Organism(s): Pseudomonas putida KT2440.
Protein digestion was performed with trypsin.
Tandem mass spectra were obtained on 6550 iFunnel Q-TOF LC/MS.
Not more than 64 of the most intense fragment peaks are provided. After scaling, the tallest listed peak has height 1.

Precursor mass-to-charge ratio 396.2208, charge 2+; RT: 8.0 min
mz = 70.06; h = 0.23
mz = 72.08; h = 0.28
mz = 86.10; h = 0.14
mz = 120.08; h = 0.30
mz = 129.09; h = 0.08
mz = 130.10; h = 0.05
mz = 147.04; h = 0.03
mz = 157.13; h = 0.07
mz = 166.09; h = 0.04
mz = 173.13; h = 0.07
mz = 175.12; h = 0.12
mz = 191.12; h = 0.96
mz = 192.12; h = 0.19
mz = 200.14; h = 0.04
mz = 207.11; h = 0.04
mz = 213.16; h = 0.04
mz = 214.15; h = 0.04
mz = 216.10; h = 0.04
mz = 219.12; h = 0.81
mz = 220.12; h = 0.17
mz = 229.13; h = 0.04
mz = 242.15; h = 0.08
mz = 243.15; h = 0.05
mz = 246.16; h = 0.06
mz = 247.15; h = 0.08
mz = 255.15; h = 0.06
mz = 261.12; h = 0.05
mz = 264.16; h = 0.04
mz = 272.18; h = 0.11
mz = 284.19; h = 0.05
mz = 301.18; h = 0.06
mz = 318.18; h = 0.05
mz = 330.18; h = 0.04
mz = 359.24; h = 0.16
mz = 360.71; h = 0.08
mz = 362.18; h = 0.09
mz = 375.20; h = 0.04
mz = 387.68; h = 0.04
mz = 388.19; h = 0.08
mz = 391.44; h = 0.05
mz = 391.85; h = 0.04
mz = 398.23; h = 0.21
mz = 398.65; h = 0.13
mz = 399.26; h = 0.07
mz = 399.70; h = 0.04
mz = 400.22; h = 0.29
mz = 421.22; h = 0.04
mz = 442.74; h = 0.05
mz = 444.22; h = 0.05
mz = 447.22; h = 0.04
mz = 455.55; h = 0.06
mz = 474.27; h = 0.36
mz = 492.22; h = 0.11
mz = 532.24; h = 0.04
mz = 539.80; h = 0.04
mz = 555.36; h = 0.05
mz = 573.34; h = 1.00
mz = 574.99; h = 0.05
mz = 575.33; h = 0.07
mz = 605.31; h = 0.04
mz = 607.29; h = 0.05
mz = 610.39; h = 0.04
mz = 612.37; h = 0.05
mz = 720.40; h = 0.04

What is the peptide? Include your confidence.
AFVDIAR (0.95)

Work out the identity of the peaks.
72.08 imm(V) | 86.10 imm(L/I) | 120.08 imm(F) | 175.12 y(1) | 191.12 a(2) | 219.12 b(2) | 246.16 y(2) | 247.15 internal-FV | 318.18 b(3) | 359.24 y(3) | 360.71 y(6) 2+ | 474.27 y(4) | 573.34 y(5) | 720.40 y(6)

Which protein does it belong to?
Chaperone protein HtpG (htpG, Q88FB9), residues 485 to 491.

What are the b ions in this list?
b2 and b3.